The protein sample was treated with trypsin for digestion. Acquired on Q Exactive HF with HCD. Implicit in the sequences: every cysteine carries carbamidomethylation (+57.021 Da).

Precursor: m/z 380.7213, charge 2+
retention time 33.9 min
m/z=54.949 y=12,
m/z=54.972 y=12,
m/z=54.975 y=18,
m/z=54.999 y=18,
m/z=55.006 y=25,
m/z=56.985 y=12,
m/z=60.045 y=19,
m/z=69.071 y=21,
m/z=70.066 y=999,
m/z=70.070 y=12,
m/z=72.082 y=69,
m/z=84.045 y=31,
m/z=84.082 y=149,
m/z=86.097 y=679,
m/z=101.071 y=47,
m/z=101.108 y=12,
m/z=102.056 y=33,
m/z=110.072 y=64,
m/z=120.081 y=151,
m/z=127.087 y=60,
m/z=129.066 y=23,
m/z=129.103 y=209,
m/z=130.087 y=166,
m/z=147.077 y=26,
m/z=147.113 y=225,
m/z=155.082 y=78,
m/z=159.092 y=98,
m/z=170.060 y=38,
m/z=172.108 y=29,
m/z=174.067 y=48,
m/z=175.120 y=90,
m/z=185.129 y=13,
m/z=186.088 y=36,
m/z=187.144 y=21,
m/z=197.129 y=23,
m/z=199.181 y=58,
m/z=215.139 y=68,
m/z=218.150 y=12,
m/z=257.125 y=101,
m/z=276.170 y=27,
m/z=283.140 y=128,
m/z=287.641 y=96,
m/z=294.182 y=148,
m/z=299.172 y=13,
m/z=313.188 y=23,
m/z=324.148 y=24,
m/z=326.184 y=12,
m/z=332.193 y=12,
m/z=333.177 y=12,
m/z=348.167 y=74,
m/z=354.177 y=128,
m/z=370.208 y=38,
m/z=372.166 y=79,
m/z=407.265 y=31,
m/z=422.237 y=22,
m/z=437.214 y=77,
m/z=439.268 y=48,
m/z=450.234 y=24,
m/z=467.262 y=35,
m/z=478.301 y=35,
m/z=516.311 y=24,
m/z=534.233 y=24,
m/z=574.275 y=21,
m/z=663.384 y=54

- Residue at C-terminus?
  K, lysine.

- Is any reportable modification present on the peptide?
  No reportable modification.

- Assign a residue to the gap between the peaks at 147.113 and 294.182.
  The observed gap, 147.069, agrees with the residue mass of phenylalanine (F), 147.068.

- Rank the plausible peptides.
  PGQALFK, probability 99%

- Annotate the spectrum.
  147.11 [y1 +K], 294.18 [y2 +F], 407.27 [y3 +L], 478.30 [y4 +A], 663.38 [y6 +GQ], 332.19 [y6^2], 155.08 [b2 +PG], 283.14 [b3 +Q], 354.18 [b4 +A], 467.26 [b5 +L], 129.10 [y1-H2O], 130.09 [y1-NH3], 276.17 [y2-H2O], 450.23 [b5-NH3], 127.09 [a2], 326.18 [a4], 439.27 [a5], 185.13 [int. AL], 186.09 [int. GQ], 257.13 [int. GQA], 313.19 [int. QAL], 370.21 [int. GQAL], 70.07 [P immonium], 84.05 [Q-NH3 immonium], 84.08 [K-NH3 immonium], 86.10 [L/I immonium], 101.07 [Q immonium], 101.11 [K immonium], 120.08 [F immonium]